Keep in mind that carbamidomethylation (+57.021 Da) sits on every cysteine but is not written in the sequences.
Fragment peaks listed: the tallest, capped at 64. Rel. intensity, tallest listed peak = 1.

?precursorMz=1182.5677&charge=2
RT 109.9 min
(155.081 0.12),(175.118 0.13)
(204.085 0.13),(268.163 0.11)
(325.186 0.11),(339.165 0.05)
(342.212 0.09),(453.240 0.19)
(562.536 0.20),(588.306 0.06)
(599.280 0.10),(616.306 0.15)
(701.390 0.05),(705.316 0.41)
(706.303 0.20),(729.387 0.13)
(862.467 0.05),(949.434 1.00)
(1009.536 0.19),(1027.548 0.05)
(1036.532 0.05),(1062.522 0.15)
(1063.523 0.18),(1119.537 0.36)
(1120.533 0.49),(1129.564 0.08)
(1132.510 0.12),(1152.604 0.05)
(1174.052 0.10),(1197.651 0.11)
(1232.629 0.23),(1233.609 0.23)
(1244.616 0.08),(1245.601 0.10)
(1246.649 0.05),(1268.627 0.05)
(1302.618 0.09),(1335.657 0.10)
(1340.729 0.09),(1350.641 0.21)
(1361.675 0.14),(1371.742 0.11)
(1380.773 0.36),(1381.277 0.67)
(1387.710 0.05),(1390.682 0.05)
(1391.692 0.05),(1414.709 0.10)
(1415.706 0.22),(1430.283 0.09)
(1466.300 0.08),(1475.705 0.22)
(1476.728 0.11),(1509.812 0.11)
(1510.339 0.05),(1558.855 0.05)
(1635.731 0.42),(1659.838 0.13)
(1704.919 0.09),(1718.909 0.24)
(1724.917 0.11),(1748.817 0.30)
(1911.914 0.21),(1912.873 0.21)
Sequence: PGLGQYLCNQ[+0.9840]LGLPFPCLCR
Confidence: 95%
Next best: PGLGQYLCN[+0.9840]QLGLPFPCLCR, 5%
PTMs: deamidation on Q10 | Calculated mass: 2363.1225 Da | Share of listed intensity explained: 56% | Measured neutral mass: 2363.121 Da | Order not shown by the fragments: P1-G2, P14-F15, P16-C19
Assignments for the first candidate: 155.08: b2, 175.12: y1, 268.16: b3, 325.19: b4, 453.24: b5, 599.28: b6-NH3, 616.31: b6, 705.32: y5, 729.39: b7, 949.43: y7, 1062.52: y8, 1063.52: y8 isotope, 1119.54: y9, 1120.53: y9 isotope, 1132.51: b10, 1174.05: p-NH3(2+), 1232.63: y10, 1245.60: b11, 1302.62: b12, 1361.68: y11, 1415.71: b13, 1475.71: y12, 1635.73: y13, 1659.84: b15, 1748.82: y14, 1911.91: y15

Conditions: Species sampled: Homo sapiens. Sample details: strain: NB4; material: cells; medium: RPMI-1640; method: label-free nanoLC-MS/MS, Q Exactive, Top10 HCD. The protease used was trypsin. Fragmentation: HCD.